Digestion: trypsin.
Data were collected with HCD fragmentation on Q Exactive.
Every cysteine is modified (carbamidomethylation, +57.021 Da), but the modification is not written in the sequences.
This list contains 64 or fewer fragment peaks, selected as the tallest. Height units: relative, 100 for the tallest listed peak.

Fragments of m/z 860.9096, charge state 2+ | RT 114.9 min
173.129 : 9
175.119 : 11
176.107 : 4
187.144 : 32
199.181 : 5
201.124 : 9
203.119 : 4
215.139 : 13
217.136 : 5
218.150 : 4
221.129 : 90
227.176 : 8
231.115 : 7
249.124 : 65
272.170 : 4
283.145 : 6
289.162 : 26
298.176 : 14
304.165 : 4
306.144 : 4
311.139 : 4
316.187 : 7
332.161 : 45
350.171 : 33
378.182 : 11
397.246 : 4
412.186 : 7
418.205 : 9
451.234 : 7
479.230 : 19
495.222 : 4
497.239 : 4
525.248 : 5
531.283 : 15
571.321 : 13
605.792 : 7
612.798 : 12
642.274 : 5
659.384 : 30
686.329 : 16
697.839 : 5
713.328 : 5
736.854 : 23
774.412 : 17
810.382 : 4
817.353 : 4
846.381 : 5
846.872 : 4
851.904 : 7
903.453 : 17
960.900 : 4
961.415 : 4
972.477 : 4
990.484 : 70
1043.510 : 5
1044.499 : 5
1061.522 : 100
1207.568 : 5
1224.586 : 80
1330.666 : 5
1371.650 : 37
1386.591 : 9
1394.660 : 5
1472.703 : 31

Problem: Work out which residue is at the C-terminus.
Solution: Arginine, i.e. R.

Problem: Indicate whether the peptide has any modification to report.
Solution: No, none.

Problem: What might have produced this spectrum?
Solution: TFTFYASEDKLENR
Assignment confidence: 0.99

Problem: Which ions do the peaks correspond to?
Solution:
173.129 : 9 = none
175.119 : 11 = y(1)
176.107 : 4 = none
187.144 : 32 = none
199.181 : 5 = none
201.124 : 9 = none
203.119 : 4 = none
215.139 : 13 = none
217.136 : 5 = none
218.150 : 4 = none
221.129 : 90 = a(2)
227.176 : 8 = none
231.115 : 7 = b(2)-H2O
249.124 : 65 = b(2)
272.170 : 4 = none
283.145 : 6 = FY-CO internal
289.162 : 26 = y(2)
298.176 : 14 = none
304.165 : 4 = none
306.144 : 4 = none
311.139 : 4 = FY internal
316.187 : 7 = none
332.161 : 45 = b(3)-H2O
350.171 : 33 = b(3)
378.182 : 11 = none
397.246 : 4 = none
412.186 : 7 = TFY internal
418.205 : 9 = y(3)
451.234 : 7 = none
479.230 : 19 = b(4)-H2O
495.222 : 4 = none
497.239 : 4 = b(4)
525.248 : 5 = none
531.283 : 15 = y(4)
571.321 : 13 = none
605.792 : 7 = none
612.798 : 12 = y(10)++
642.274 : 5 = none
659.384 : 30 = y(5)
686.329 : 16 = y(11)++
697.839 : 5 = none
713.328 : 5 = b(6)-H2O
736.854 : 23 = y(12)++
774.412 : 17 = y(6)
810.382 : 4 = y(13)++
817.353 : 4 = none
846.381 : 5 = none
846.872 : 4 = none
851.904 : 7 = precursor-H2O++
903.453 : 17 = y(7)
960.900 : 4 = none
961.415 : 4 = none
972.477 : 4 = y(8)-H2O
990.484 : 70 = y(8)
1043.510 : 5 = y(9)-H2O
1044.499 : 5 = y(9)-NH3
1061.522 : 100 = y(9)
1207.568 : 5 = y(10)-NH3
1224.586 : 80 = y(10)
1330.666 : 5 = none
1371.650 : 37 = y(11)
1386.591 : 9 = none
1394.660 : 5 = none
1472.703 : 31 = y(12)

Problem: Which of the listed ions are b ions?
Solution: b2, b3 and b4.

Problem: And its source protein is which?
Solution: Betaine--homocysteine S-methyltransferase 1 (Bhmt, O09171), residues 73 to 86 (not unique: other genes encoding it, 1).